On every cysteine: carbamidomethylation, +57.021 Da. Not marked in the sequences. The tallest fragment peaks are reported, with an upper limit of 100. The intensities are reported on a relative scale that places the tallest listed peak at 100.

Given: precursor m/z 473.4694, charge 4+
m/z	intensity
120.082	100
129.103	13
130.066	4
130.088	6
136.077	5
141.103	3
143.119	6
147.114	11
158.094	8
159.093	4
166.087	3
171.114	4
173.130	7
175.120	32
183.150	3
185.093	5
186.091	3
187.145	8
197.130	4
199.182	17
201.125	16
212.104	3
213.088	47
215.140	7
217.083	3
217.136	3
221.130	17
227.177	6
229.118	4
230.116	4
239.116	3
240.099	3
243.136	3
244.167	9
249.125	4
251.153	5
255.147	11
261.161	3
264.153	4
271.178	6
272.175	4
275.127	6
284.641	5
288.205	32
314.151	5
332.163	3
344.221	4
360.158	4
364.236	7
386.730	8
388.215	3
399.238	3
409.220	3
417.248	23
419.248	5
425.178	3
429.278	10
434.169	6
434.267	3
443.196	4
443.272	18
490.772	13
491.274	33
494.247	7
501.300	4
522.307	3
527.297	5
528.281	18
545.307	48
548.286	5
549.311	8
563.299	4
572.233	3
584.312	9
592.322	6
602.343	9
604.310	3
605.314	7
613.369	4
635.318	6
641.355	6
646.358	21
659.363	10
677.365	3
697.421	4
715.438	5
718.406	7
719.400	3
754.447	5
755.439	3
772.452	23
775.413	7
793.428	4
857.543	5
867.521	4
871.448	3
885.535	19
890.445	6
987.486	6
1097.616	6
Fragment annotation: y_1 +R at 175.120 | y_2 +L at 288.205 | y_3 +M at 419.248 | y_4 +E at 548.286 | y_5 +S at 635.318 | b_7²⁺ at 434.169 | b_9²⁺ +FE at 572.233 | y_1-NH3 at 158.094 | y_2-NH3 at 271.178 | b_7-H2O²⁺ at 425.178 | immonium F at 120.082
Matches:
#1 DHSFHNEFEISEMLR (prob. 0.99)
Formula: C82H119N23O27S
Precursor error: +6.3 ppm
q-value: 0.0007
Measured neutral mass: 1889.848 Da

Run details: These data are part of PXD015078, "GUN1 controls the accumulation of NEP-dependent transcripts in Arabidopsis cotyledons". This one is from Arabidopsis thaliana. Digestion: trypsin. MS instrument: Q Exactive.